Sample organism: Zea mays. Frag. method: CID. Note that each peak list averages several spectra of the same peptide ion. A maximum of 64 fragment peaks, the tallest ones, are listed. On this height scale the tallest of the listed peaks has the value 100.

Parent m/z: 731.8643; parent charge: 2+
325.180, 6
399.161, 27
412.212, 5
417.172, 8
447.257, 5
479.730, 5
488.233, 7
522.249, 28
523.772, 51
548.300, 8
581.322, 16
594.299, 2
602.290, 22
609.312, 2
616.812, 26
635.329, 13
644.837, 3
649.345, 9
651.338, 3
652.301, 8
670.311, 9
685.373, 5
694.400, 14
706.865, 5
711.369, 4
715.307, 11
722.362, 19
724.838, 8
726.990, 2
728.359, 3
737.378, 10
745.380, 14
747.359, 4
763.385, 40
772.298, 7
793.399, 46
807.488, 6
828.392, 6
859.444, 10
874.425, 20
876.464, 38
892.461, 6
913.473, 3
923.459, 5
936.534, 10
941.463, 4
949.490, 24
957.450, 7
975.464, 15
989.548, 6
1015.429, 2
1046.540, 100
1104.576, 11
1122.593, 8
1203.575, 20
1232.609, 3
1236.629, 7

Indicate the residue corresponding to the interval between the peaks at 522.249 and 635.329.
Here the gap is 113.080, a match for leucine or isoleucine (L/I) with its residue mass of 113.084.

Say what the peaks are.
522.249 y4; 635.329 y5 +L; 722.362 y6 +S; 793.399 y7 +A; 892.461 y8 +V; 949.490 y9 +G; 1046.540 y10 +P; 523.772 y10(2+); 1232.609 y11 +W; 616.812 y11(2+); 417.172 b3 +ETW; 670.311 b6 +PGV; 941.463 b9 +ASL; 399.161 b3-H2O; 652.301 b6-H2O; 923.459 b9-H2O; 913.473 a9; 325.180 internal-PGVA; 412.212 internal-PGVAS

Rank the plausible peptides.
- ETWPGVASLPDYK (prob. 99%)

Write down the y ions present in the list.
y4, y5, y6, y7, y8, y9, y10 and y11.

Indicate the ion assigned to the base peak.
The peak at m/z 1046.540 comes from y10, that is, the last 10 residues (PGVASLPDYK), charge 1+.